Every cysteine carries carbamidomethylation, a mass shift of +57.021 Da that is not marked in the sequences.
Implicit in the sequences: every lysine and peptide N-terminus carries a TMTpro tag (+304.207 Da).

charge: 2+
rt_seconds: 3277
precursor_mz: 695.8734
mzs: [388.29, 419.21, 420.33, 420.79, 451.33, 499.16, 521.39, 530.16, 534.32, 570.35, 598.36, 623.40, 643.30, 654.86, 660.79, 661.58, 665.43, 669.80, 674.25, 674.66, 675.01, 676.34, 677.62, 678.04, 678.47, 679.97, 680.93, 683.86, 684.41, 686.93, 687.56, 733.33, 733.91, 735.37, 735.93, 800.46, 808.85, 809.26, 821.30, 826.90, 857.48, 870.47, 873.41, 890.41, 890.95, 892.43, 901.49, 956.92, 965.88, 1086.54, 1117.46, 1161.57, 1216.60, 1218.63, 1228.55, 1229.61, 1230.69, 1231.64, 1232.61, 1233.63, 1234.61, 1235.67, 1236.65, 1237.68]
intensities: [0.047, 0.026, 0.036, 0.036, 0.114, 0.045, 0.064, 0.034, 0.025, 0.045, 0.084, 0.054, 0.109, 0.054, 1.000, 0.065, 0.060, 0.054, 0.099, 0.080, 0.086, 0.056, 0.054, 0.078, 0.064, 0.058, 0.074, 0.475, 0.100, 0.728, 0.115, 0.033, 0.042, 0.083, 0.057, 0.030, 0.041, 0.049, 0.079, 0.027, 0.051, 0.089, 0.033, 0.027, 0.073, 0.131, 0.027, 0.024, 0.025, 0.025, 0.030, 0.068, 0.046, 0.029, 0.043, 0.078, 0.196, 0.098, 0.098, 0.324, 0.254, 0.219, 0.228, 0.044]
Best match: SEWNAPGAVR (confidence 99%)
PTMs: only the fixed ones | Formula: C55[13C]7H96N16[15N]2O18 | Precursor mass error: -0.2 ppm | Bonds covered: 6 of 9 | Protein match: Putative CONSERVED INTEGRAL MEMBRANE ALANINE AND VALINE AND LEUCINE RICH PROTEIN (KY5_6028, A0A291QHQ5) | Measured neutral mass: 1389.732 Da | Residues the ladder does not order: S1-E2, P6-A8
Identified fragments: 499.16 y5, 521.39 b2, 570.35 y6, 684.41 y7, 686.93 precursor-H2O^2, 821.30 b4, 870.47 y8, 892.43 b5, 1117.46 b8, 1216.60 b9

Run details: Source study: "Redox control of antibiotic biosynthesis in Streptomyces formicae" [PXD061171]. The sample material stems from Streptomyces formicae. Recorded for this sample: material: whole-cell biomass; medium: SFM agar; time: 5 days growth. The protease used was trypsin. Acquisition: CID on Orbitrap Eclipse. Fragments were measured at unit resolution, so match them within 0.5 m/z.